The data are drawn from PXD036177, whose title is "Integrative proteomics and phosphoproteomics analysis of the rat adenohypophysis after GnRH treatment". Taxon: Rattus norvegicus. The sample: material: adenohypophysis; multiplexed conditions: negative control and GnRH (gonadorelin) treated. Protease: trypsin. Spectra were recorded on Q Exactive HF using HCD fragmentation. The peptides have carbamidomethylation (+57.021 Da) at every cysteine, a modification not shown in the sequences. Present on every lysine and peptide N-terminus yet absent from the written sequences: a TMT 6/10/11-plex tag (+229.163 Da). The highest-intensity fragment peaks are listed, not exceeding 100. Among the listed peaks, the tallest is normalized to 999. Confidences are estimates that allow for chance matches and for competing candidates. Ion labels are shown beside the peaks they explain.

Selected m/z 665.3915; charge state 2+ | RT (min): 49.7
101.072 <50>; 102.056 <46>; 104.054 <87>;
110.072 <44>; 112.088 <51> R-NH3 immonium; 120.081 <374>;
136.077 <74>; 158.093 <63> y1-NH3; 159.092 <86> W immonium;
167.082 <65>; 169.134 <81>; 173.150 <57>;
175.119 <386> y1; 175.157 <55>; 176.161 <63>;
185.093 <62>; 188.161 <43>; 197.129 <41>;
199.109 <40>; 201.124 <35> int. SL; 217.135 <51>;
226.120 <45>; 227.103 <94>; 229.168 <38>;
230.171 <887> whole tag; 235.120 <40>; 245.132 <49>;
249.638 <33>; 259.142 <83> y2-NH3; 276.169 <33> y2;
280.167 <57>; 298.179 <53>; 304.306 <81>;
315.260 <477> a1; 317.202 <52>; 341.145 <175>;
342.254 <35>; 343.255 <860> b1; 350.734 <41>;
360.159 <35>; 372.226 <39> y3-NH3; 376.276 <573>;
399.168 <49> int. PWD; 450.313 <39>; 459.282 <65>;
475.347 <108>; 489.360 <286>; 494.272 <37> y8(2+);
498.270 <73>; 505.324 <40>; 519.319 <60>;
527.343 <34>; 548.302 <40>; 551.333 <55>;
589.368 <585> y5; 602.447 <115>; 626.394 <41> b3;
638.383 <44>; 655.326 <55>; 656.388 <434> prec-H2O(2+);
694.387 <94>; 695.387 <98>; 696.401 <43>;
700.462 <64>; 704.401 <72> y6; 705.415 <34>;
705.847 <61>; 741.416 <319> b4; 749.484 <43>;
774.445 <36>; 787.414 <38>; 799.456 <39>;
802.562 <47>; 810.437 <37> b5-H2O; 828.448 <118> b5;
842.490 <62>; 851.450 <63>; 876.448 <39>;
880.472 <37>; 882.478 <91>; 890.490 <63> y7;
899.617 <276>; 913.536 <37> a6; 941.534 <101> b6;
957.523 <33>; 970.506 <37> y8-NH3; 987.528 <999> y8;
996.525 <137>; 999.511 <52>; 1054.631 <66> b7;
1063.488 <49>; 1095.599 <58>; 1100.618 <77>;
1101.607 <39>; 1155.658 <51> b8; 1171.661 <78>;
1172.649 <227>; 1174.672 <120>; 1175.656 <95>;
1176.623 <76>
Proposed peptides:
1. LPWDSLLTR, probability 99%
PTMs: only the fixed ones
Molecular formula: C59[13C]4H101N14[15N]O16
Calculated monoisotopic mass: 1328.7655 Da
Mass error: +2.2 ppm
Explained intensity: 51%
Bonds covered: 8 of 8
Neutral mass: 1328.768 Da
Order not fixed by the main ion series: none